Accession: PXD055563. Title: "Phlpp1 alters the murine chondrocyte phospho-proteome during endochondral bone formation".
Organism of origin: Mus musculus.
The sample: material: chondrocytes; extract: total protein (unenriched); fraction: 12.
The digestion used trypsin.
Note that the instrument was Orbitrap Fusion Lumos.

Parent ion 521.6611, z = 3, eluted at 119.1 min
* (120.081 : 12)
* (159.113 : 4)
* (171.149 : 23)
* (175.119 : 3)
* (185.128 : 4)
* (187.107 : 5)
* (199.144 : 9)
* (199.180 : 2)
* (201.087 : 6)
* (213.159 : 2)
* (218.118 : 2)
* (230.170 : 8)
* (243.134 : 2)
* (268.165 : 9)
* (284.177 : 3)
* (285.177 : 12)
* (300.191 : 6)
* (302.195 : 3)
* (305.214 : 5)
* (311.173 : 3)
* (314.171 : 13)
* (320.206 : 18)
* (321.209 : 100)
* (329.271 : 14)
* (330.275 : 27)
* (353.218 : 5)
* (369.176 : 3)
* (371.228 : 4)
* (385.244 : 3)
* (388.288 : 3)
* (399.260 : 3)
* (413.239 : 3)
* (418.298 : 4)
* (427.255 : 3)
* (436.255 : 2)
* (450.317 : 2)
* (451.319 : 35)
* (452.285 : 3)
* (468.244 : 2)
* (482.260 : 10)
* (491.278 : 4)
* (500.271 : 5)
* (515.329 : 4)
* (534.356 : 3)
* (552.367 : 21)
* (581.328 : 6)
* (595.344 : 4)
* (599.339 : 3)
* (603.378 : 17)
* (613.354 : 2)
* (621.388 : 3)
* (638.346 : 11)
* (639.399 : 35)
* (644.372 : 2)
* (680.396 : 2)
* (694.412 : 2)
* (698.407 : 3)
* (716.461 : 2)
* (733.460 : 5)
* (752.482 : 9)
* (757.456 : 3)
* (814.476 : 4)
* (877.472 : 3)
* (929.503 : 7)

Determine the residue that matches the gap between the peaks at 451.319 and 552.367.
Gap of 101.048 observed, consistent with residue mass 101.048 for threonine (T).

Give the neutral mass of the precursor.
Take the m/z, subtract 1.00728, multiply what remains by 3, and you get 1561.961 Da.

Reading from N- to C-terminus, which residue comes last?
K, lysine.

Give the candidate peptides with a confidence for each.
* VVSVIAELLSTK[TMTpro] (99%)

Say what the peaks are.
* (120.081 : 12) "?"
* (159.113 : 4) "?"
* (171.149 : 23) "a2"
* (175.119 : 3) "?"
* (185.128 : 4) "?"
* (187.107 : 5) "?"
* (199.144 : 9) "b2"
* (199.180 : 2) "?"
* (201.087 : 6) "?"
* (213.159 : 2) "?"
* (218.118 : 2) "?"
* (230.170 : 8) "?"
* (243.134 : 2) "?"
* (268.165 : 9) "b3-H2O"
* (284.177 : 3) "?"
* (285.177 : 12) "?"
* (300.191 : 6) "int SVI"
* (302.195 : 3) "?"
* (305.214 : 5) "tag ion"
* (311.173 : 3) "?"
* (314.171 : 13) "int IAE"
* (320.206 : 18) "y3 2+"
* (321.209 : 100) "?"
* (329.271 : 14) "?"
* (330.275 : 27) "?"
* (353.218 : 5) "?"
* (369.176 : 3) "?"
* (371.228 : 4) "int SVIA"
* (385.244 : 3) "b4"
* (388.288 : 3) "?"
* (399.260 : 3) "int VSVI"
* (413.239 : 3) "int VIAE"
* (418.298 : 4) "?"
* (427.255 : 3) "int IAEL"
* (436.255 : 2) "?"
* (450.317 : 2) "?"
* (451.319 : 35) "y1"
* (452.285 : 3) "?"
* (468.244 : 2) "?"
* (482.260 : 10) "?"
* (491.278 : 4) "?"
* (500.271 : 5) "?"
* (515.329 : 4) "?"
* (534.356 : 3) "y2-H2O"
* (552.367 : 21) "y2"
* (581.328 : 6) "?"
* (595.344 : 4) "?"
* (599.339 : 3) "?"
* (603.378 : 17) "?"
* (613.354 : 2) "?"
* (621.388 : 3) "y3-H2O"
* (638.346 : 11) "?"
* (639.399 : 35) "y3"
* (644.372 : 2) "?"
* (680.396 : 2) "b7-H2O"
* (694.412 : 2) "?"
* (698.407 : 3) "b7"
* (716.461 : 2) "?"
* (733.460 : 5) "?"
* (752.482 : 9) "y4"
* (757.456 : 3) "?"
* (814.476 : 4) "?"
* (877.472 : 3) "?"
* (929.503 : 7) "?"

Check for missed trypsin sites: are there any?
No missed sites.